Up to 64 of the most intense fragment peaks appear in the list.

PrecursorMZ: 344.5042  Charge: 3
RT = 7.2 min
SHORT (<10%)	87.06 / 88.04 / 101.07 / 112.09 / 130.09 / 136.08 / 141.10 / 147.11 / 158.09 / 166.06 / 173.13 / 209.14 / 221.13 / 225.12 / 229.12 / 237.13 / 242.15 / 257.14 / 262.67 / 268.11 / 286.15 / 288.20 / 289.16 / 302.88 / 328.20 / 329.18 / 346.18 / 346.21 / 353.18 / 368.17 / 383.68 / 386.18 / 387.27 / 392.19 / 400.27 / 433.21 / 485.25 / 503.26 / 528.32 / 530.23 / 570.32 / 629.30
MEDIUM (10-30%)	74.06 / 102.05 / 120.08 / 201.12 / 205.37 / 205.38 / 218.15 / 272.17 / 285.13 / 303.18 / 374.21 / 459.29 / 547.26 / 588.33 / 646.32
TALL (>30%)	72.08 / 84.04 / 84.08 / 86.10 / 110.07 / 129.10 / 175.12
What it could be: {"TFHVNSGNR": 0.99}
Molecular formula: C43H66N16O14; Bond coverage: 7 of 8; Precursor neutral mass: 1030.491 Da
Peak identities:
* 72.08 = immonium V
* 74.06 = a(1)
* 87.06 = immonium N
* 110.07 = immonium H
* 112.09 = immonium R-NH3
* 120.08 = immonium F
* 158.09 = y(1)-NH3
* 175.12 = y(1)
* 221.13 = a(2)
* 289.16 = y(2)
* 346.18 = y(3)
* 368.17 = b(3)-H2O
* 383.68 = y(7)-NH3²⁺
* 386.18 = b(3)
* 392.19 = y(7)²⁺
* 433.21 = y(4)
* 485.25 = b(4)
* 530.23 = y(5)-NH3
* 547.26 = y(5)
* 629.30 = y(6)-NH3
* 646.32 = y(6)

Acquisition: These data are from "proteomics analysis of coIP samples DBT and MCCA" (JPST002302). Derived from Mus musculus. Sample conditions: treatment: anti-DBT antibody pull-down. The sample was digested using trypsin. Acquired on Q Exactive with HCD.